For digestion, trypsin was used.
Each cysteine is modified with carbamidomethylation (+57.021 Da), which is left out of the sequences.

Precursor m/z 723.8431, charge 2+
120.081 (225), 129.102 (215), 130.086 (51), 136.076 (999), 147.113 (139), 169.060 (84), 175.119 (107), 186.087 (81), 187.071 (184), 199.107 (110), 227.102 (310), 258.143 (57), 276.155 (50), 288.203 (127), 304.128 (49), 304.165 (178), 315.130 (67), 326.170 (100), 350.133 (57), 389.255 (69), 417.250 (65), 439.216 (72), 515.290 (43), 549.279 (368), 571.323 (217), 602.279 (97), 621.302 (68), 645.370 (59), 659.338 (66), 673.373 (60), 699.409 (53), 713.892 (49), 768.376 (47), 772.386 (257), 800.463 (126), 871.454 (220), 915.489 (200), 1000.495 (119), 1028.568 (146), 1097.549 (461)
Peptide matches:
- EGYPEVGLYYEK (very high, 99%)
Calculated monoisotopic mass: 1445.6715 Da | Precursor error: +0.1 ppm | Matched intensity: 66% | Backbone bonds with an ion: 9 of 11 | Observed mass: 1445.672 Da | Order taken from the database: E1-G2, G7-L8
Fragment ions:
y1-H2O 129.102
y1-NH3 130.086
imm Y 136.076
y1 147.113
b2-H2O 169.060
b2 187.071
int(PE-CO) 199.107
int(PE) 227.102
y2-H2O 258.143
y2 276.155
int(PEV) 326.170
b3 350.133
y3 439.216
y9++ 549.279
y4 602.279
int(PEVGLY) 659.338
y6 772.386
y7 871.454
y8 1000.495
y9 1097.549
Further peaks fit a co-eluting peptide: VGFLLDTKGPEIR, charge 2, m/z 722.91; its peaks: y1 175.119, y2 288.203, b3 304.165, b4 417.250, y6 699.409, y7 800.463, y8 915.489, y9 1028.568